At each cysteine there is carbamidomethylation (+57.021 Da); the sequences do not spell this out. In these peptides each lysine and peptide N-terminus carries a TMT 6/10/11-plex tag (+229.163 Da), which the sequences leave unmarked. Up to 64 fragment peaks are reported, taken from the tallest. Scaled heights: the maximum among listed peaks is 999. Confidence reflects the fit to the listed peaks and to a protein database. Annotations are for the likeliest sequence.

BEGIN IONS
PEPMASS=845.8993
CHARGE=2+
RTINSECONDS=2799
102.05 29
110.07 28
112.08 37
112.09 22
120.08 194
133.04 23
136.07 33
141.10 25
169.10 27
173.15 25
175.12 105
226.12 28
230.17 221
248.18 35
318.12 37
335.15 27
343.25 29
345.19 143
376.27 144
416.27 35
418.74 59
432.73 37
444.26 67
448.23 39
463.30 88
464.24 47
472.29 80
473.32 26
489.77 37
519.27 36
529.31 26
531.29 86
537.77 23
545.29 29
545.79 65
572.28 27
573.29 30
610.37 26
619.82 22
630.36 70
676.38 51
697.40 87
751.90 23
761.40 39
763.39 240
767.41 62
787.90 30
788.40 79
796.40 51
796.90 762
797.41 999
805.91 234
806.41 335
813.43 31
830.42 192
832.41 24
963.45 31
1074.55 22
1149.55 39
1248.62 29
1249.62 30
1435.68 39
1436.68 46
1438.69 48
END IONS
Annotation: 112.09 is imm R-NH3; 120.08 is imm F; 133.04 is imm C(cam); 175.12 is y1; 230.17 is cleaved tag; 318.12 is y2-NH3; 335.15 is y2; 345.19 is b1; 416.27 is a2; 444.26 is b2; 448.23 is y3; 519.27 is y4; 531.29 is b3; 630.36 is b4; 761.40 is b5; 763.39 is y6; 796.90 is precursor-H3PO4^2; 797.41 is precursor-H3PO4^2 13C; 830.42 is b6-H3PO4; 832.41 is y7-H3PO4; 963.45 is y8-H3PO4; 1074.55 is b8-H3PO4; 1149.55 is y10-H3PO4; 1248.62 is y11-H3PO4; 1249.62 is y11-H3PO4 13C
First choice: DVSVMS(+79.97)PFALCR (confident)
Modified residues: phosphorylation on S6
Formula: C67[13C]4H117N17[15N]O23PS2
Mass error: +1.1 ppm
Bond coverage: 10 of 11
Protein match: Zinc finger protein 827 (znf827, A0A8M2B762)
Residues: 584-595
Precursor neutral mass: 1689.784 Da

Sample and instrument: This sample is of Danio rerio origin. Recorded for this sample: material: liver; extract: IMAC phosphopeptide enrichment; tmt mix: wild type and elovl6 knockout livers. The digestion used trypsin. The mass spectrometer used was Q Exactive Plus, with HCD as the fragmentation method.